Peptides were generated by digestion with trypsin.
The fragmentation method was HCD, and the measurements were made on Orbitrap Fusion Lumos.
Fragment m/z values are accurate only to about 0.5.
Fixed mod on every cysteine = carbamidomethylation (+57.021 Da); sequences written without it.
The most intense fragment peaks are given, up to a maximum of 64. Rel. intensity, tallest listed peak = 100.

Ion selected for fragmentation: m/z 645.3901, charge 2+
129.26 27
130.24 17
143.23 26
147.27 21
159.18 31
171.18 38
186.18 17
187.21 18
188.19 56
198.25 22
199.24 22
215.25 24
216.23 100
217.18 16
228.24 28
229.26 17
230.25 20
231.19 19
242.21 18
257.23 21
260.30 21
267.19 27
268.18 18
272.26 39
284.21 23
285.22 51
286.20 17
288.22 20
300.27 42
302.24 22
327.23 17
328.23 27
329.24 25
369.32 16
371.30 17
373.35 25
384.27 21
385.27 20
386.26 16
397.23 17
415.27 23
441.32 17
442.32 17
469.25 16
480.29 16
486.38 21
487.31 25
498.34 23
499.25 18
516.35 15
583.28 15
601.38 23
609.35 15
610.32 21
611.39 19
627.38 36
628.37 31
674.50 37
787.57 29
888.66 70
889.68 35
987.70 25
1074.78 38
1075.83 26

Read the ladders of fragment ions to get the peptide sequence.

The neutral mass of the precursor (m/z 645.3901, 2+) is 1288.766 Da.

For the y series, read from the C-terminus and start from water plus a proton (19.018):
y1 147.27: +128.25 = K/Q
y2 260.30: +113.03 = L/I
y3 373.35: +113.05 = L/I
y4 486.38: +113.03 = L/I
y6 674.50: +188.12 = tentatively G + M, or S + T, order unknown
y7 787.57: +113.07 = L/I
y8 888.66: +101.09 = T
y9 987.70: +99.04 = V
y10 1074.78: +87.08 = S
Spacing between the final y ion and MH+: 214.99 = tentatively K/Q + S, or N + T, order unknown

So far the sequence reads (214.99 Da)SVTL(188.12 Da)LLL(K/Q), with masses in place of the unread parts. L = Leu or Ile.

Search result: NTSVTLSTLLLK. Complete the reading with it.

NT weighs 215.091, for the gap of 214.99.
ST weighs 188.080, for the gap of 188.12.
The whole peptide comes to 1288.760 Da, against 1288.766 measured.

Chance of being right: 0.99
Identified fragments: 147.27 = y_1, 260.30 = y_2, 373.35 = y_3, 486.38 = y_4, 674.50 = y_6, 787.57 = y_7, 888.66 = y_8, 987.70 = y_9, 1074.78 = y_10, 216.23 = b_2, 129.26 = y_1-H2O, 242.21 = y_2-H2O, 285.22 = b_3-H2O, 384.27 = b_4-H2O, 188.19 = a_2, 889.68 = y_8 13C, 1075.83 = y_10 13C